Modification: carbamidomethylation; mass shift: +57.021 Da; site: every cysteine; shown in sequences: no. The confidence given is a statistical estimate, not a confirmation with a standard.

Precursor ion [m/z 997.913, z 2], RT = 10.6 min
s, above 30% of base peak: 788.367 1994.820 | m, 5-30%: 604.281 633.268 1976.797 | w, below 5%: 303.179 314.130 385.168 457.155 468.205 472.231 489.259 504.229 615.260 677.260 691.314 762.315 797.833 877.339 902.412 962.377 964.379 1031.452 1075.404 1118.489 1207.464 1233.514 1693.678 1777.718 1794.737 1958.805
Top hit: AETTTEEDSENPSDWQR 99%
Mods: none | Molecular formula: C80H119N23O37 | Bond coverage: 13 of 16 | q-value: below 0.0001 | Organism: Saccharomyces cerevisiae | Order taken from the database: A1-E2, Q16-R17
Fragment ions:
* 303.179 = y2
* 385.168 = b4-H2O
* 472.231 = y3-NH3
* 489.259 = y3
* 504.229 = b5
* 604.281 = y4
* 615.260 = b6-H2O
* 633.268 = b6
* 691.314 = y5
* 762.315 = b7
* 788.367 = y6
* 877.339 = b8
* 902.412 = y7
* 964.379 = b9
* 1031.452 = y8
* 1075.404 = b10-H2O
* 1118.489 = y9
* 1207.464 = b11
* 1233.514 = y10
* 1693.678 = y14
* 1777.718 = y15-NH3
* 1794.737 = y15
* 1994.820 = prec

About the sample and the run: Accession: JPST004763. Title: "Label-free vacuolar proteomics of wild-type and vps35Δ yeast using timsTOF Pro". The specimen is from Saccharomyces cerevisiae. Vacuoles were isolated from wild-type and vps35 deletion Saccharomyces cerevisiae grown to stationary phase and analysed by label-free proteomics. The aim was to identify retromer cargoes that accumulate in vacuoles when the retromer subunit Vps35 is missing. The sample: strain: BY4741; material: isolated vacuoles; genotype: vps35 deletion; time: stationary phase. Protein digestion was performed with trypsin. The mass spectrometer was timsTOF Pro.